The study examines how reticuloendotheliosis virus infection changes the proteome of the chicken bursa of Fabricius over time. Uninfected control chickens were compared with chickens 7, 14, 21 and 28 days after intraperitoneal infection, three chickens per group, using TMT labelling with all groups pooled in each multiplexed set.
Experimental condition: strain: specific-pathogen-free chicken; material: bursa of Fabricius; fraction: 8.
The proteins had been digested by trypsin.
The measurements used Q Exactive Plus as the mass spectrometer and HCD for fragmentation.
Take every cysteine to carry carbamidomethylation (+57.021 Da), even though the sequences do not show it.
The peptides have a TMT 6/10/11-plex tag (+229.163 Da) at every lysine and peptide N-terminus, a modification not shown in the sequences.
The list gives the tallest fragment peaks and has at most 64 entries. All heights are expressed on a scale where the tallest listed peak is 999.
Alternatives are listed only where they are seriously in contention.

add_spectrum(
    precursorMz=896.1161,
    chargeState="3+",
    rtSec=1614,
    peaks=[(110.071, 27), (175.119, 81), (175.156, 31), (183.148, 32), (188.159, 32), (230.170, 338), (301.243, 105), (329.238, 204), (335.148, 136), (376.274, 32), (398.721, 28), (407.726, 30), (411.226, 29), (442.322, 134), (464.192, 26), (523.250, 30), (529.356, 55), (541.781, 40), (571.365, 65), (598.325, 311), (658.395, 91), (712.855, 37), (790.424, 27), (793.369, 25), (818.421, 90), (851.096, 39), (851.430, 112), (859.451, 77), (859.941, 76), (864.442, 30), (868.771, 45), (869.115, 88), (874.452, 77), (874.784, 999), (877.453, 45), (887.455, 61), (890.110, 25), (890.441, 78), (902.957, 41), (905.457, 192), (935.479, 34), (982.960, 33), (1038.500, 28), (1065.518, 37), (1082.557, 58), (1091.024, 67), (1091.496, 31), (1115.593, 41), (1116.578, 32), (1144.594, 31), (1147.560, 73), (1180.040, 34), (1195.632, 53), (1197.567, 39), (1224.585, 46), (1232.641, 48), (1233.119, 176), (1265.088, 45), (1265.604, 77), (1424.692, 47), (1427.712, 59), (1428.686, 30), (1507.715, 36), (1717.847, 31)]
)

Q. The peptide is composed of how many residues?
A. A total of 18 residues.

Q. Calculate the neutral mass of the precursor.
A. It is 2685.326 Da, since (m/z − 1.00728) × 3 gives that value.

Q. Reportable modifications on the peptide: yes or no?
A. Yes, the peptide bears oxidation on M9.

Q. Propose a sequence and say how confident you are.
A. VLSECSPLM(ox)NDIFNKECR [very high]

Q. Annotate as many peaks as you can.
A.
- 175.12: y1
- 335.15: y2
- 464.19: y3
- 411.23: y4^2+
- 935.48: y5
- 1082.56: y6
- 541.78: y6^2+
- 1195.63: y7
- 598.33: y7^2+
- 1424.69: y9
- 712.86: y9^2+
- 329.24: b1
- 442.32: b2
- 529.36: b3
- 658.40: b4
- 818.42: b5
- 905.46: b6
- 1115.59: b8
- 1065.52: y6-NH3
- 887.46: b6-H2O
- 301.24: a1
- 874.78: precursor-CH4SO^3+
- 890.11: precursor-H2O^3+
- 890.44: precursor-NH3^3+
- 230.17: whole tag